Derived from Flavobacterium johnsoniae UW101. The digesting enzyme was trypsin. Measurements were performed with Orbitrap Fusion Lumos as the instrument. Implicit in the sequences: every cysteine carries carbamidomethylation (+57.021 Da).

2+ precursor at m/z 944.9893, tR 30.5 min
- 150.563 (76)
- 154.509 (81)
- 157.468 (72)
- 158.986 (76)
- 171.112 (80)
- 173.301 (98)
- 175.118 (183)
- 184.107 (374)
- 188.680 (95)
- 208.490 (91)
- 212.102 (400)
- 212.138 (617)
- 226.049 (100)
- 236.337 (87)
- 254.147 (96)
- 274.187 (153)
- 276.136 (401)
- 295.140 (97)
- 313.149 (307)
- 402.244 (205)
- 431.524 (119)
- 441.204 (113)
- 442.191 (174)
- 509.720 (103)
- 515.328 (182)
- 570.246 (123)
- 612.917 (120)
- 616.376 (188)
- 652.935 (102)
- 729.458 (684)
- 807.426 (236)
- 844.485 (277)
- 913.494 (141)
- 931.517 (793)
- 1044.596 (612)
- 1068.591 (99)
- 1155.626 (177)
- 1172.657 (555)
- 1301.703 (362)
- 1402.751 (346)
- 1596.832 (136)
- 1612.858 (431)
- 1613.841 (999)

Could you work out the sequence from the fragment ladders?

Given a precursor m/z of 944.9893 and a charge of 2+, the neutral mass equals 1887.964 Da.

With water plus a proton (19.018) as the starting point, the y ladder from the C-terminus reads:
y1 175.118: +156.100 = R
y2 274.187: +99.069 = V
y3 402.244: +128.057 = Q
y4 515.328: +113.084 = L/I
y5 616.376: +101.048 = T
y6 729.458: +113.082 = L/I
y7 844.485: +115.027 = D
y8 931.517: +87.032 = S
y9 1044.596: +113.079 = L/I
y10 1172.657: +128.061 = Q
y11 1301.703: +129.046 = a gap consistent with E
y12 1402.751: +101.048 = T
y14 1613.841: +211.090 = a gap, perhaps N + P
From the last y ion up to MH+: 275.13 = a gap, perhaps F + Q, or K + M(+15.99)

Putting the steps together: <gap 275.13><gap 211.090>T<gap 129.046>QLSDLTLQVR. This is not a full sequence. Each L may be isoleucine.

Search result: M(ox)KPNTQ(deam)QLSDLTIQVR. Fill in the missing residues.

The gap of 275.13 is M(ox)K, calculated 275.130.
The gap of 211.090 is PN, calculated 211.096.
The gap of 129.046 is Q(deam), calculated 129.043.
The whole peptide comes to 1887.972 Da, against 1887.964 measured.

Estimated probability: 98%
Assigned peaks:
mz,ion
175.118,y1
184.107,int. PN-28
212.102,int. PN
212.138,b2-64
274.187,y2
276.136,b2
295.140,int. PNT-18
313.149,int. PNT
402.244,y3
442.191,int. PNTQ(deam)
515.328,y4
570.246,int. PNTQ(deam)Q
616.376,y5
729.458,y6
807.426,y14^2
844.485,y7
931.517,y8
1044.596,y9
1155.626,y10-17
1172.657,y10
1301.703,y11
1402.751,y12
1613.841,y14